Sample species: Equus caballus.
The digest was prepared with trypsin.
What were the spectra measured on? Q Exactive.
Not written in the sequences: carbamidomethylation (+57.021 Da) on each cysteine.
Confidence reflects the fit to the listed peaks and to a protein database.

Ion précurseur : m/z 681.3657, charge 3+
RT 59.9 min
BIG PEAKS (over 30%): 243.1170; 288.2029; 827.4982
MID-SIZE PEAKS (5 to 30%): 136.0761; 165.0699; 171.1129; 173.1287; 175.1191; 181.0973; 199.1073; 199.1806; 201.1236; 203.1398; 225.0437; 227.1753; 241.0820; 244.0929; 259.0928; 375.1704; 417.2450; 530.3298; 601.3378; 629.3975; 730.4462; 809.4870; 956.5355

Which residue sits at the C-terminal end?
Arginine, R.

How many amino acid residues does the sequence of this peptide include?
Peptide length = 17 residues.

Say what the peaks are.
{"y1 +R": 175.1191, "y2 +L": 288.2029, "y3 +E": 417.2450, "y4 +L": 530.3298, "y5 +V": 629.3975, "y6 +T": 730.4462, "y7 +P": 827.4982, "y8 +E": 956.5355, "b2 +IL": 227.1753, "b5 +LM[Oxidation]N": 601.3378, "y7-H2O": 809.4870, "a2": 199.1806, "int(PT-CO)": 171.1129, "int(TV-CO)": 173.1287, "int(PT-H2O)": 181.0973, "int(PT)": 199.1073, "int(TV)": 201.1236, "int(EE-H2O)": 241.0820, "int(NE)": 244.0929, "int(EE)": 259.0928, "int(LM[Oxidation]N)": 375.1704}

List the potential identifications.
ILLM[Oxidation]NLNEEEPTVLELR
How sure: 0.99
Alternative assignments: nothing close